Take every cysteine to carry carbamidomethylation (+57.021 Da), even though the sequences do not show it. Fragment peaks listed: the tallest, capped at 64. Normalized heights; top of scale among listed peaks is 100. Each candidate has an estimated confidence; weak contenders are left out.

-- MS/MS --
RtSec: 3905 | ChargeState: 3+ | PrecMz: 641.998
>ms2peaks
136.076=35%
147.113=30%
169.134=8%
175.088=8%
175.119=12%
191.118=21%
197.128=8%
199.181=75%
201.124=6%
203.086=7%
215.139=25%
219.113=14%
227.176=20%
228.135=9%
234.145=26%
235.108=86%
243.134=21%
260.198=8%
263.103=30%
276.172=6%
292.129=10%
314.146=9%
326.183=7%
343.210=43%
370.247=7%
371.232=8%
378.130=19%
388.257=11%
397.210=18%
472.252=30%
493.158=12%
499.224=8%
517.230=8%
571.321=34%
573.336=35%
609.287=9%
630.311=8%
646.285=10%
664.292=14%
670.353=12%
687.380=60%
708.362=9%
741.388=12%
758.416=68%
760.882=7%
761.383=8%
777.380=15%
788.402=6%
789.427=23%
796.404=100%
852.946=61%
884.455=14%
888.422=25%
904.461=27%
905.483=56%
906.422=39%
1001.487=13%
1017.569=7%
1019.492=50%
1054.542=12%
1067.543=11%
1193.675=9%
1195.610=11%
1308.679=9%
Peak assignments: 147.113 (y1 +K) | 260.198 (y2 +I) | 388.257 (y3 +Q) | 573.336 (y5 +GQ) | 687.380 (y6 +N) | 758.416 (y7 +A) | 905.483 (y8 +F) | 243.134 (b2 +LE) | 906.422 (b8) | 370.247 (y3-H2O) | 371.232 (y3-NH3) | 670.353 (y6-NH3) | 741.388 (y7-NH3) | 630.311 (b5-NH3) | 1001.487 (b9-H2O) | 215.139 (a2) | 314.146 (int. GQQ)
Possible identities:
#1 LEFKEDGSIFANGQQIK (prob. 99%)
Monoisotopic mass: 1922.9738 Da
Bonds covered: 9 of 16
Protein match: DUF2125 domain-containing protein (Pden_2686, A1B5H9)
Residues: 500-516
Neutral mass: 1922.972 Da
Residues whose order the peaks leave open: L1-E2, F3-S8, G13-Q14
Looks chimeric with: DFDDFAVEPAR [z=2] - 175.119 (y1) | 263.103 (b2) | 343.210 (y3) | 378.130 (b3) | 472.252 (y4) | 493.158 (b4) | 571.321 (y5) | 789.427 (y7)

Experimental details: Biological source: Paracoccus denitrificans PD1222. Sample details: strain: PD1222; material: cells; time: mid-exponential phase; extract: SDS lysate, tryptic peptides (SP3). Proteolytic enzyme: trypsin. These spectra were measured on Q Exactive.